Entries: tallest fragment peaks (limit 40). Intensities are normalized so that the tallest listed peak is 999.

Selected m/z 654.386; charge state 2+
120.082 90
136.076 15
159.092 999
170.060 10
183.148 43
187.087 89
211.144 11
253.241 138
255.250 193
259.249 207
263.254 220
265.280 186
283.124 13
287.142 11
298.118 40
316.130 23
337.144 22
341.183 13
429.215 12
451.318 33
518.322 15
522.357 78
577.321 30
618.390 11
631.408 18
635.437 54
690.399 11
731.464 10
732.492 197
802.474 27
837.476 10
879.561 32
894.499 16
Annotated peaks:
159.092	immonium W
732.492	y4
120.082	immonium F
522.357	y2
635.437	y3
183.148	int PL-28
298.118	b2-18
451.318	y1
879.561	y5
316.130	b2
429.215	b3
211.144	int PL
Peptide call: [+42.0106]-SWLFPLAK[+304.2071] - almost certain
Elemental formula: C59[13C]7H99N11[15N]2O14
Matched intensity: 56%
Backbone bonds with an ion: 6 of 7
Residues the ladder does not order: S1-W2

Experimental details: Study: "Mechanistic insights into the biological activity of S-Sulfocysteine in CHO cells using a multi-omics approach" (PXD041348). The sample is from Cricetulus griseus. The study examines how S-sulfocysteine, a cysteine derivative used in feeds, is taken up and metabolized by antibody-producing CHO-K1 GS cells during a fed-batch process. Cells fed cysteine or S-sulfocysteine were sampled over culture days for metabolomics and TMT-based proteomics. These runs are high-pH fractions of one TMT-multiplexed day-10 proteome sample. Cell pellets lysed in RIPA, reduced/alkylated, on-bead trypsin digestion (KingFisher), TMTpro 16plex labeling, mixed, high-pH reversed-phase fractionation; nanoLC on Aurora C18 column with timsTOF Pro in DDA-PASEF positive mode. The sample: run type: fraction series; strain: CHO-K1 GS; material: cells; extract: tryptic peptides, high pH reversed-phase fraction; fraction: fraction 4. Proteins were proteolysed with trypsin. Instrument: timsTOF Pro.